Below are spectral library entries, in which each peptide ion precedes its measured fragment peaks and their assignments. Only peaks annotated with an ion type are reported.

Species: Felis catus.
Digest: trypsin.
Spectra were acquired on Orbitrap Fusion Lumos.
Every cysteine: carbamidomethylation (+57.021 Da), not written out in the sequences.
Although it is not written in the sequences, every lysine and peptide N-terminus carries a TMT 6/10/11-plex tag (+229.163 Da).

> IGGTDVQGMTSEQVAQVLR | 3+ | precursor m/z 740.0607
1) 104.053 = 132 imm(M)
2) 175.118 = 422 y1
3) 230.170 = 870 tag ion
4) 387.271 = 218 y3
5) 586.363 = 228 y5
6) 673.371 = 999 b5
7) 685.438 = 417 y6
8) 772.443 = 350 b6
9) 900.491 = 225 b7
10) 942.533 = 258 y8
11) 957.517 = 457 b8
12) 1029.563 = 384 y9
13) 1130.614 = 265 y10
14) 1318.667 = 236 y12
Reliability: secure, 99%

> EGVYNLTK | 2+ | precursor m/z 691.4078
1) 136.075 = 155 imm(Y)
2) 230.170 = 999 tag ion
3) 359.212 = 146 b1
4) 376.276 = 513 y1
5) 416.234 = 185 b2
6) 477.324 = 259 y2
7) 515.304 = 168 b3
8) 678.364 = 132 b4
9) 682.900 = 98 p-NH3²⁺
10) 704.448 = 103 y4
11) 792.405 = 145 b5
12) 867.507 = 115 y5
13) 1006.539 = 137 b7
14) 1023.602 = 116 y7
Reliability: secure, 99%

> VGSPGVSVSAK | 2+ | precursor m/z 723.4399
1) 230.169 = 999 tag ion
2) 301.243 = 290 a1
3) 329.238 = 392 b1
4) 376.275 = 321 y1
5) 386.259 = 120 b2
6) 445.297 = 158 a3
7) 447.313 = 119 y2
8) 473.291 = 546 b3
9) 487.298 = 104 y8²⁺
10) 534.343 = 261 y3
11) 627.364 = 91 b5
12) 633.414 = 120 y4
13) 698.435 = 132 a6
14) 714.434 = 296 p-H2O²⁺
15) 720.443 = 304 y5
16) 726.433 = 152 b6
17) 813.465 = 226 b7
18) 876.527 = 102 y7
19) 912.535 = 121 b8
20) 973.583 = 668 y8
21) 1060.621 = 90 y9
22) 1070.610 = 93 b10
23) 1117.638 = 550 y10
Reliability: secure, 99%

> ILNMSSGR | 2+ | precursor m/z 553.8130
1) 104.053 = 120 imm(M)
2) 112.087 = 133 imm(R-NH3)
3) 158.092 = 358 y1-NH3
4) 175.118 = 573 y1
5) 215.113 = 196 y2-NH3
6) 230.169 = 999 tag ion
7) 302.145 = 185 y3-NH3
8) 315.259 = 368 a1
9) 319.171 = 93 y3
10) 343.253 = 610 b1
11) 389.176 = 81 y4-NH3
12) 406.203 = 105 y4
13) 456.337 = 308 b2
14) 520.217 = 71 y5-NH3
15) 537.244 = 81 y5
16) 544.806 = 523 p-H2O²⁺
17) 545.297 = 262 p-NH3²⁺
18) 570.379 = 739 b3
19) 634.257 = 91 y6-NH3
20) 651.285 = 354 y6
21) 673.424 = 123 a4
22) 701.418 = 457 b4
23) 764.369 = 952 y7
24) 770.439 = 133 b5-H2O
25) 788.449 = 382 b5
26) 847.485 = 72 a6
27) 857.472 = 73 b6-H2O
28) 875.482 = 263 b6
Reliability: secure, 99%

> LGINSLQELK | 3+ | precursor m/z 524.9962
1) 101.070 = 113 imm(Q)
2) 102.054 = 36 imm(E)
3) 173.128 = 48 int. SL-CO
4) 201.122 = 42 int. SL
5) 230.112 = 33 int. QE-CO
6) 230.169 = 208 tag ion
7) 240.097 = 54 int. QE-H2O
8) 242.149 = 41 int. LQ
9) 245.183 = 43 y2²⁺
10) 258.108 = 72 int. QE
11) 315.258 = 29 a1
12) 343.253 = 104 b1
13) 364.728 = 140 y4-H2O²⁺
14) 376.275 = 999 y1
15) 400.274 = 217 b2
16) 485.364 = 96 a3
17) 489.358 = 697 y2
18) 513.358 = 410 b3
19) 599.407 = 28 a4
20) 600.391 = 84 y3-H2O
21) 618.400 = 600 y3
22) 627.401 = 581 b4
23) 686.437 = 196 a5
24) 696.422 = 431 b5-H2O
25) 714.432 = 986 b5
26) 728.446 = 74 y4-H2O
27) 729.434 = 294 y4-NH3
28) 746.459 = 522 y4
29) 799.520 = 117 a6
30) 809.506 = 44 b6-H2O
31) 827.515 = 269 b6
32) 955.574 = 77 b7
33) 1084.615 = 31 b8
Reliability: secure, 99%